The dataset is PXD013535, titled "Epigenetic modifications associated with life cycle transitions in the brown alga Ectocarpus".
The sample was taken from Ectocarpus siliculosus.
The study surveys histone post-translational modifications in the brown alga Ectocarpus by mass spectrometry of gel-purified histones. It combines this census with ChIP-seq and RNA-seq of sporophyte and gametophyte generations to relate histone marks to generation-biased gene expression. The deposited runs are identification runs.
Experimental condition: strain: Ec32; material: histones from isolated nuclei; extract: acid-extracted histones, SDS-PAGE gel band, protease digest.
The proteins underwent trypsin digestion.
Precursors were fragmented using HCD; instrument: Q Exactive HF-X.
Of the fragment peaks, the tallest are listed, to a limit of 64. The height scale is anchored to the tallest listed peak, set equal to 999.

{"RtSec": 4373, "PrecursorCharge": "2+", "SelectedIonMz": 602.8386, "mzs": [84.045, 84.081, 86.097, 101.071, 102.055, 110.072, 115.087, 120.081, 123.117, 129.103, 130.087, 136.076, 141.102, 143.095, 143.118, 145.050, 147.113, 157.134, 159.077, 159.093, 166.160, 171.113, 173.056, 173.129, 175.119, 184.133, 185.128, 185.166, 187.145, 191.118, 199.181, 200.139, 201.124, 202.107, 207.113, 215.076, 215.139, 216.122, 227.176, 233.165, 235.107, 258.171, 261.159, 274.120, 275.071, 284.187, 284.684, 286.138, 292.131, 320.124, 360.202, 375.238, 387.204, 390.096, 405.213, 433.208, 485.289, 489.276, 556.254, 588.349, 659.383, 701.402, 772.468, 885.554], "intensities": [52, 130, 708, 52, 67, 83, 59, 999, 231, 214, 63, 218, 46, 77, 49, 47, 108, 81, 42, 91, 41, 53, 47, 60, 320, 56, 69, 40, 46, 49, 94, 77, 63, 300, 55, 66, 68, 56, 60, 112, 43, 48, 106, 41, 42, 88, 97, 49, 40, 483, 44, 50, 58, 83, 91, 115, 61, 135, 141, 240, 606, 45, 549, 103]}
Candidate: GDFLLAVNSIR [very strong, 99%]
Monoisotopic mass: 1203.6612 Da | Bond coverage: 8 of 10 | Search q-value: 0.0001 | Protein match: SAM domain-containing protein (Esi_0092_0040, D7G8V7) | Taxon: Ectocarpus siliculosus | Order not shown by the fragments: G1-D2, S9-I10
Explained peaks: 86.097 immonium L/I, 120.081 immonium F, 143.118 int AV-CO, 157.134 int LA-CO, 171.113 int AV, 173.056 b2, 173.129 int SI-CO, 175.119 y1, 185.128 int LA, 199.181 int LL-CO, 201.124 int SI, 227.176 int LL, 233.165 int FL-CO, 261.159 int FL, 292.131 a3, 320.124 b3, 375.238 y3, 405.213 a4, 433.208 b4, 489.276 y4, 588.349 y5, 659.383 y6, 772.468 y7, 885.554 y8